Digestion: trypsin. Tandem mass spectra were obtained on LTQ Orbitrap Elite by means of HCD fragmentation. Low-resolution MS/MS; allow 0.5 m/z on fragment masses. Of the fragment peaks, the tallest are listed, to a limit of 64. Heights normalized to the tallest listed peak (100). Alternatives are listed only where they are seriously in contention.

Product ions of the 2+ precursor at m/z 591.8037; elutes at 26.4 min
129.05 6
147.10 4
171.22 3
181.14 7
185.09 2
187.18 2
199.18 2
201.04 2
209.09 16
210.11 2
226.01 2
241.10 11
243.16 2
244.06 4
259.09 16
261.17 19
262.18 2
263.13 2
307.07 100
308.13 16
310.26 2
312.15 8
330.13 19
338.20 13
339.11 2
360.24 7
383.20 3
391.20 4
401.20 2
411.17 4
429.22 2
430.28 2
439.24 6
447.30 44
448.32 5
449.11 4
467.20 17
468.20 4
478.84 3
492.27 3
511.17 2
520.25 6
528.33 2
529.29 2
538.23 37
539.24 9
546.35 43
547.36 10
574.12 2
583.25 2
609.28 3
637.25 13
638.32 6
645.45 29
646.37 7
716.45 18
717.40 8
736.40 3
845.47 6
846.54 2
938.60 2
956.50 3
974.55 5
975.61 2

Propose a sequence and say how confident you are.
(-17.03)-QPEEAVVSVNK
Confidence: 0.99

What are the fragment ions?
| m/z | ion |
|---|---|
| 129.05 | y1-H2O |
| 147.10 | y1 |
| 181.14 | a2 |
| 209.09 | b2 |
| 243.16 | y2-H2O |
| 244.06 | y2-NH3 |
| 261.17 | y2 |
| 338.20 | b3 |
| 360.24 | y3 |
| 429.22 | y4-H2O |
| 430.28 | y4-NH3 |
| 439.24 | a4 |
| 447.30 | y4 |
| 448.32 | y4+i |
| 467.20 | b4 |
| 468.20 | b4+i |
| 520.25 | b5-H2O |
| 528.33 | y5-H2O |
| 529.29 | y5-NH3 |
| 538.23 | b5 |
| 539.24 | b5+i |
| 546.35 | y5 |
| 547.36 | y5+i |
| 609.28 | a6 |
| 637.25 | b6 |
| 638.32 | b6+i |
| 645.45 | y6 |
| 646.37 | y6+i |
| 716.45 | y7 |
| 717.40 | y7+i |
| 736.40 | b7 |
| 845.47 | y8 |
| 846.54 | y8+i |
| 956.50 | y9-H2O |
| 974.55 | y9 |
| 975.61 | y9+i |

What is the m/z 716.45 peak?
At m/z 716.45: y7, corresponding to the last 7 residues (AVVSVNK), charge 1+.

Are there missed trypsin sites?
Zero missed sites.